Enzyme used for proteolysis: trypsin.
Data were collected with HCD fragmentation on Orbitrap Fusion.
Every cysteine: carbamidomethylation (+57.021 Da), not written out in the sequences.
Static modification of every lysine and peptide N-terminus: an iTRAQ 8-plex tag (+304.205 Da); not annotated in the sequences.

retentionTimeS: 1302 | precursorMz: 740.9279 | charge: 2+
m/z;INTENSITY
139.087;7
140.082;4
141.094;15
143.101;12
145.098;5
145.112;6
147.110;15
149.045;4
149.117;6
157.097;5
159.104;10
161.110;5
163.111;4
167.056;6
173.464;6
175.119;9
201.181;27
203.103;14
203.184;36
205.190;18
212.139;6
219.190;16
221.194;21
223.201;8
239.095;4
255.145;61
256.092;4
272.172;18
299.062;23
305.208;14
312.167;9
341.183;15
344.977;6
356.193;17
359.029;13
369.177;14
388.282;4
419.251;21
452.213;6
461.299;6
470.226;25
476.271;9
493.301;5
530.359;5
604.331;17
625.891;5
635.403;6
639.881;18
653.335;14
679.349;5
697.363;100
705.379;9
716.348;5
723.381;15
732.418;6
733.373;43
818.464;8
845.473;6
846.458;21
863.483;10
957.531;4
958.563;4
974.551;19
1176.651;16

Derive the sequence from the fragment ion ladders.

For precursor m/z 740.9279 and charge 2+: neutral mass 1479.841 Da.

b series, N-terminal end first, starting from the mass of a proton (1.007):
b1 419.251: +418.244 = N with the terminal +304.21
b2 476.271: +57.020 = G
b3 604.331: +128.060 = Q
b4 733.373: +129.042 = E
b5 846.458: +113.085 = L/I
Mass difference, last b ion to MH+ minus H2O: 616.38 = residues left unassigned

Sequence with mass gaps: NGQEL[gap 616.38]. L is written for L/I.

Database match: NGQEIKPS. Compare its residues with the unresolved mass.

616.38 = K(itraq8)PS (calculated 616.385)
The peptide's calculated mass is 1479.851 Da.

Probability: 98%
Fragment matches:
| m/z | ion |
|---|---|
| 203.103 | y2 |
| 635.403 | y3 |
| 419.251 | b1 |
| 476.271 | b2 |
| 604.331 | b3 |
| 733.373 | b4 |
| 846.458 | b5 |
| 639.881 | b6++ |
| 716.348 | b4-NH3 |
| 705.379 | a4 |
| 818.464 | a5 |
| 732.418 | parent-NH3++ |